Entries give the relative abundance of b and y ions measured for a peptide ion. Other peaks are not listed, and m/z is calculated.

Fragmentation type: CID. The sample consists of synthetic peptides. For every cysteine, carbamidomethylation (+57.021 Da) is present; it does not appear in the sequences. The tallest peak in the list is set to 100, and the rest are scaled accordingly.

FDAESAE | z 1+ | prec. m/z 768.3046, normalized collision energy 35
263.10 8 (b2)
306.13 3 (y3)
334.14 5 (b3)
435.17 16 (y4)
463.18 28 (b4)
506.21 20 (y5)
550.21 32 (b5)
621.24 100 (y6)
621.25 100 (b6)

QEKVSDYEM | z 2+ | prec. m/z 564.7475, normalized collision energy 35
243.14 3 (b4++)
258.11 4 (b2)
279.10 15 (y2)
286.66 1 (b5++)
344.17 1 (b6++)
386.20 2 (b3)
425.70 4 (b7++)
436.20 1 (y7++)
442.16 18 (y3)
485.27 8 (b4)
490.22 100 (b8++)
572.30 3 (b5)
644.22 11 (y5)
687.33 9 (b6)
743.29 6 (y6)
850.39 19 (b7)
871.39 11 (y7)
979.44 38 (b8)
1000.43 1 (y8)

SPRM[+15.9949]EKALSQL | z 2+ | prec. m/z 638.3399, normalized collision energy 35
185.09 1 (b2)
260.16 10 (y2)
330.21 9 (y6++)
341.19 6 (b3)
347.19 20 (y3)
373.19 2 (b6++)
394.73 1 (y7++)
408.71 4 (b7++)
460.28 9 (y4)
465.25 19 (b8++)
468.25 2 (y8++)
488.23 5 (b4)
508.76 15 (b9++)
531.31 13 (y5)
546.30 35 (y9++)
572.79 100 (b10++)
594.82 8 (y10++)
617.27 23 (b5)
659.41 10 (y6)
745.37 33 (b6)
788.45 3 (y7)
816.40 27 (b7)
929.49 73 (b8)
935.49 7 (y8)
1016.52 21 (b9)
1091.59 1 (y9)
1144.58 1 (b10)
1188.64 1 (y10)

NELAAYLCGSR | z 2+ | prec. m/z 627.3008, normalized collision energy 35
244.09 29 (b2)
262.15 8 (y2)
319.17 24 (y3)
357.18 63 (b3)
378.18 1 (y6++)
413.70 1 (y7++)
428.21 44 (b4)
449.22 1 (y8++)
479.20 62 (y4)
499.25 34 (b5)
505.76 10 (y9++)
570.28 3 (y10++)
592.29 58 (y5)
662.31 28 (b6)
755.35 83 (y6)
775.40 24 (b7)
826.39 100 (y7)
897.42 93 (y8)
935.43 19 (b8)
992.45 8 (b9)
1010.51 49 (y9)
1079.48 12 (b10)
1139.55 1 (y10)

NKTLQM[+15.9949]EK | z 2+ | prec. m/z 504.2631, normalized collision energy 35
147.11 2 (y1)
229.14 2 (b4++)
243.15 26 (b2)
276.13 9 (y4++)
276.16 9 (y2)
293.17 1 (b5++)
344.19 10 (b3)
383.19 1 (y6++)
423.19 8 (y3)
431.21 2 (b7++)
447.24 24 (y7++)
457.28 6 (b4)
551.25 11 (y4)
585.34 3 (b5)
664.33 39 (y5)
732.37 11 (b6)
765.38 100 (y6)
861.41 17 (b7)
893.48 3 (y7)

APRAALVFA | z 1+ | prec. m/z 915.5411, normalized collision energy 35
325.20 8 (b3)
336.19 1 (y3)
396.24 4 (b4)
449.28 1 (y4)
467.27 4 (b5)
520.31 2 (y5)
580.36 13 (b6)
591.35 7 (y6)
679.42 23 (b7)
747.45 64 (y7)
826.49 45 (b8)
844.50 100 (y8)

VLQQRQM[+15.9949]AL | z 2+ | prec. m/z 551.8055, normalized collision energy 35
203.14 4 (y2)
213.16 8 (b2)
313.19 1 (b5++)
341.22 10 (b3)
350.17 8 (y3)
377.22 1 (b6++)
445.73 65 (y7++)
450.74 43 (b7++)
469.28 12 (b4)
478.23 20 (y4)
486.26 100 (b8++)
502.27 14 (y8++)
625.38 13 (b5)
634.33 15 (y5)
753.44 15 (b6)
762.39 28 (y6)
890.45 25 (y7)
900.47 13 (b7)
971.51 1 (b8)
1003.54 1 (y8)

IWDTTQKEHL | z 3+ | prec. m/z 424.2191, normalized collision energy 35
132.10 2 (y1)
135.08 1 (y2++)
269.16 1 (y2)
300.17 8 (b2)
327.68 3 (y5++)
378.21 2 (y6++)
398.20 2 (y3)
415.20 14 (b3)
428.73 2 (y7++)
437.23 1 (b7++)
486.24 67 (y8++)
501.75 1 (b8++)
516.25 1 (b4)
526.30 1 (y4)
570.28 13 (b9++)
579.28 100 (y9++)
617.29 1 (b5)
654.36 1 (y5)
745.35 1 (b6)
755.40 1 (y6)
856.45 1 (y7)
873.45 1 (b7)
971.48 1 (y8)
1002.49 1 (b8)